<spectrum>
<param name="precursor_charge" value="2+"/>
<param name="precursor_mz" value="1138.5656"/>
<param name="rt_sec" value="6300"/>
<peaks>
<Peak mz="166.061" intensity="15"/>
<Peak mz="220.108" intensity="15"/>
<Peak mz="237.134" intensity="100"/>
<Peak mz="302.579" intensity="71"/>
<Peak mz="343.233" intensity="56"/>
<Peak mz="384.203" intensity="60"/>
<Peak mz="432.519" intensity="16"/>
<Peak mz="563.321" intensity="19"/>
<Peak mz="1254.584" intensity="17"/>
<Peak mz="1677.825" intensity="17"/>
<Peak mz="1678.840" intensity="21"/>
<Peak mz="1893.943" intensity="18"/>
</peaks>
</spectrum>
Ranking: {"VHFTNPEDAIEVFVDGYPVK": 0.90}
Mods: none
Formula: C106H154N24O32
Theoretical neutral mass: 2275.1161 Da
Matched intensity: 64%
Organism: Cajanus cajan
Precursor neutral mass: 2275.117 Da
Order taken from the database: V1-H2, T4-N5, P6-D15, G16-Y17, P18-K20
Annotated peaks:
- 237.134: b2
- 343.233: y3
- 384.203: b3
- 563.321: y5
- 1677.825: y15
- 1678.840: y15 13C

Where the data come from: In terms of species, the sample is from Cajanus cajan. Leaf protein extraction, FASP digestion with trypsin, C18 stage-tip cleanup, LC-MS/MS on Q Exactive HF. Recorded for this sample: material: leaf. Digestion protease: trypsin. The mass spectrometer used for acquisition was Q Exactive HF.